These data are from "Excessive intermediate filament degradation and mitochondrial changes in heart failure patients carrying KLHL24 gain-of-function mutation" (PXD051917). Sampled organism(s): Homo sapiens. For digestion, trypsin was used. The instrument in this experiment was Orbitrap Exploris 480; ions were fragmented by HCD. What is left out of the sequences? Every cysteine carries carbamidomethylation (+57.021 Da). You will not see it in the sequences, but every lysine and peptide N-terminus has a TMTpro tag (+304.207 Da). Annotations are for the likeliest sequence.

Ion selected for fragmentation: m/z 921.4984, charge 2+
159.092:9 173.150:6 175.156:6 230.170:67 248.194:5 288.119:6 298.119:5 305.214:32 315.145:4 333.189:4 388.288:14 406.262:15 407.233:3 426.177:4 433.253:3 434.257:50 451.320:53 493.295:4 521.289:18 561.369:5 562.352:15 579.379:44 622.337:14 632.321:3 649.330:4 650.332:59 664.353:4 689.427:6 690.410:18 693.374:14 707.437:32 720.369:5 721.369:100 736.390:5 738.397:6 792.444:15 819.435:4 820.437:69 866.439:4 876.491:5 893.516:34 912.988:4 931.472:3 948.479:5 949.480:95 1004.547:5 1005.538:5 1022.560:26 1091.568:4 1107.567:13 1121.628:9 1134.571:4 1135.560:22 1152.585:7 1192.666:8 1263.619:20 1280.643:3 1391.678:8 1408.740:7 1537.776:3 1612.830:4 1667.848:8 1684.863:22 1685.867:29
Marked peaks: 451.320 -> y1 +K | 579.379 -> y2 +Q | 707.437 -> y3 +Q | 893.516 -> y4 +W | 1022.560 -> y5 +E | 1121.628 -> y6 +V | 1192.666 -> y7 +A | 1408.740 -> y9 +SE | 434.257 -> b1 +E | 521.289 -> b2 +S | 650.332 -> b3 +E | 721.369 -> b4 +A | 820.437 -> b5 +V | 949.480 -> b6 +E | 1135.560 -> b7 +W | 1263.619 -> b8 +Q | 1391.678 -> b9 +Q | 561.369 -> y2-H2O | 562.352 -> y2-NH3 | 689.427 -> y3-H2O | 690.410 -> y3-NH3 | 876.491 -> y4-NH3 | 1004.547 -> y5-H2O | 1005.538 -> y5-NH3 | 632.321 -> b3-H2O | 931.472 -> b6-H2O | 406.262 -> a1 | 493.295 -> a2 | 622.337 -> a3 | 693.374 -> a4 | 792.444 -> a5 | 1107.567 -> a7 | 912.988 -> precursor-NH3++ | 288.119 -> int(SEA) | 315.145 -> int(WQ) | 159.092 -> W immonium | 305.214 -> cleaved tag
Call: ESEAVEWQQK
Estimated probability: 0.99
Mods: only the fixed ones; Molecular formula: C69[13C]14H130N16[15N]4O26; Theoretical neutral mass: 1840.9816 Da; Precursor error: +0.3 ppm; From protein: Moesin (MSN, P26038)